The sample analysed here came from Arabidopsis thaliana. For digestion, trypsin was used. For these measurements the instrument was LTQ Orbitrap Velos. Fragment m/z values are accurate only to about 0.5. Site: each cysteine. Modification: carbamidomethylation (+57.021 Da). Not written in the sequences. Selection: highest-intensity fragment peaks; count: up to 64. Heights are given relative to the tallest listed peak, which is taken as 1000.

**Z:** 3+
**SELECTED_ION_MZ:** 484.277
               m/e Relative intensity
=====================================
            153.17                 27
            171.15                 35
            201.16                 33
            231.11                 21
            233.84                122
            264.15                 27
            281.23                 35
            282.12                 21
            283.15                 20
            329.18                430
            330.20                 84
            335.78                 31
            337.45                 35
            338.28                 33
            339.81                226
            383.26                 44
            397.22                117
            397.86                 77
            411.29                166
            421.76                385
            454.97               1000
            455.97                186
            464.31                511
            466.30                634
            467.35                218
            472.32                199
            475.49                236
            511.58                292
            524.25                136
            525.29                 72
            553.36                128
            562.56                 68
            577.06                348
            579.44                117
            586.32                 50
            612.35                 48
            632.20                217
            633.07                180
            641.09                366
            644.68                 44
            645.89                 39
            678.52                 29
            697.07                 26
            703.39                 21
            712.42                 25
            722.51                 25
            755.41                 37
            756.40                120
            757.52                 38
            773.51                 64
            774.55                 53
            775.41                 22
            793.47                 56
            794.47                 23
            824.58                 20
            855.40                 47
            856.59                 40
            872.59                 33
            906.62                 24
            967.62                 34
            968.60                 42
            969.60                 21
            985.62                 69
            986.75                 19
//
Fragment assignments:
y4: 466.30
y3: 329.18
y11(2+): 641.09
y10(2+): 577.06
y6(2+): 339.81
y4 isotope: 467.35
y11-H2O(2+) or y11-NH3(2+): 632.20
y4(2+): 233.84
b6-NH3: 756.40
y5: 579.44
y7(2+): 397.22
b8: 985.62
b6: 773.51
y7: 793.47
b6-NH3 isotope: 757.52
b6-H2O: 755.41
b1: 171.15
b2-H2O: 281.23
b8-H2O: 967.62
b7: 872.59
y6: 678.52
y8: 906.62
y7 isotope: 794.47
b8 isotope: 986.75
Ranked matches:
* [Acetyl]-KQFVIDVLHPGR, probability 90%
PTMs: acetylation on the N-terminus; Molecular formula: C67H107N19O17; Cleavages seen: 8 of 11; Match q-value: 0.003; Stretches of unproven order: F3-V4, P10-R12